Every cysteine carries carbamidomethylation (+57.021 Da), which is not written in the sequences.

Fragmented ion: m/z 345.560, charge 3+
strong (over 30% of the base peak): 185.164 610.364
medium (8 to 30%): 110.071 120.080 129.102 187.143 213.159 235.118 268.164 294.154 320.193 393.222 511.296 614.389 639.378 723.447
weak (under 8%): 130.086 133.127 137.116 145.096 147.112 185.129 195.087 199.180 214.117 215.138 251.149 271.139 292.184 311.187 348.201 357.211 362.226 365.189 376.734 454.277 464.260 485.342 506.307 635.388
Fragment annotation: 147.112 y1 | 454.277 y4 | 511.296 y5 | 610.364 y6 | 723.447 y7 | 362.226 y7^2+ | 213.159 b2 | 129.102 y1-H2O | 130.086 y1-NH3 | 185.164 a2 | 195.087 internal GH | 294.154 internal VGH | 365.189 internal GHVA | 393.222 internal VGHV | 110.071 immonium H
Peptide matches:
- VIVIVGHVAK - 99%
Modifications: none
Chemical formula: C49H87N13O11
Monoisotopic mass: 1033.6648 Da
Share of listed intensity explained: 64%
Bonds covered: 6 of 9
Protein match: TBC domain-containing protein kinase-like protein (TBCK, Q8TEA7)
Observed mass: 1033.658 Da
Order not shown by the fragments: V1-I2, H7-A9

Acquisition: This one is from Homo sapiens. Conditions of this sample: extract: whole proteome; method: triplex SILAC (light/medium/heavy), basic reversed-phase fractionation, Q Exactive; silac mix: light lenalidomide 1 uM, medium lenalidomide 10 uM, heavy DMSO; fraction: 19. Cleavage enzyme: trypsin. The fragmentation method was HCD.